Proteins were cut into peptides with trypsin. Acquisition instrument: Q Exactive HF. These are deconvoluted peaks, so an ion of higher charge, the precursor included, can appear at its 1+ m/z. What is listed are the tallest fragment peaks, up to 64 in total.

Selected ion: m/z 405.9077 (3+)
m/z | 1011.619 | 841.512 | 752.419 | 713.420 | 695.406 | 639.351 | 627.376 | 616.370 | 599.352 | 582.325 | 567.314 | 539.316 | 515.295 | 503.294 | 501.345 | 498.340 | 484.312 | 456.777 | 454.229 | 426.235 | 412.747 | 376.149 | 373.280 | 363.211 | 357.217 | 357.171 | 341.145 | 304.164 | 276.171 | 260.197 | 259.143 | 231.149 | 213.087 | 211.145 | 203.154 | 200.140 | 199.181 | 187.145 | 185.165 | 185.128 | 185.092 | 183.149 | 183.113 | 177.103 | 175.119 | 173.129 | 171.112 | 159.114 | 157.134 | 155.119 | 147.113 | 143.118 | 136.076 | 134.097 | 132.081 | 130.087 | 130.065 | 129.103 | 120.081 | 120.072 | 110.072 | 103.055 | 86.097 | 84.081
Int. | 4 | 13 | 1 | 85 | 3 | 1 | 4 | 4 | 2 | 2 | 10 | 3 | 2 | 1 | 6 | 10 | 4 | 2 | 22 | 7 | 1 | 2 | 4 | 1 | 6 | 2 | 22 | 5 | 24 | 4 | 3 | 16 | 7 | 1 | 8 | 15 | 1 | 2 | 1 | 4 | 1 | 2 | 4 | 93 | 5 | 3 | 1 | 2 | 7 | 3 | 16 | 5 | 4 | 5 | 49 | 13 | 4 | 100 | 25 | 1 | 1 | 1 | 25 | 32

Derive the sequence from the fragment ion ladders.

In neutral form, the 3+ precursor at m/z 405.9077 has a mass of 1214.701 Da.

Take water plus a proton (19.018) as the start and read the y series from the C-terminus:
y1 147.113: +128.095 = K
y2 260.197: +113.084 = L/I
y3 373.280: +113.083 = L/I
y4 501.345: +128.065 = Q
y5 616.370: +115.025 = D
y6 713.420: +97.050 = P
y7 841.512: +128.092 = K
y9 1011.619: +170.107 = tentatively A + V, or G + L/I, order unknown
Intact peptide (MH+) less the final y ion: 204.09 = F with the terminal +57.02

Here is the b series, read from the N-terminus and starting from a proton (1.007):
b2 304.164: +303.157 = tentatively F + R, order unknown
b4 503.294: +199.130 = tentatively A + K, order unknown

Joining the ladders at b 304.164 and y 1011.619: 99.07 = V
Joining the ladders at b 304.164 and y 841.512: 71.04 = A

Peptide: (+57.02)-FVAKPDQLIK | calculated mass: 1214.702 Da. Caveat: nothing in these steps tells L from I.

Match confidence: strong, 85%
Annotated peaks: {"immonium K-NH3": 84.081, "immonium L/I": 86.097, "immonium F": 120.081, "y_1-H2O": 129.103, "y_1-NH3": 130.087, "int. VA-CO": 143.118, "y_1": 147.113, "int. VA": 171.112, "a_1": 177.103, "int. PD-CO": 185.092, "y_3^2": 187.145, "int. AK": 200.140, "int. PD": 213.087, "y_2": 260.197, "a_2": 276.171, "b_2": 304.164, "int. PDQ": 341.145, "y_6^2": 357.217, "y_3": 373.280, "y_7-NH3^2": 412.747, "int. PDQL": 454.229, "y_8^2": 456.777, "y_4-NH3": 484.312, "y_4": 501.345, "b_4": 503.294, "int. PDQLI": 567.314, "y_5-NH3": 599.352, "y_5": 616.370, "y_6-H2O": 695.406, "y_6": 713.420, "y_7": 841.512, "y_9": 1011.619}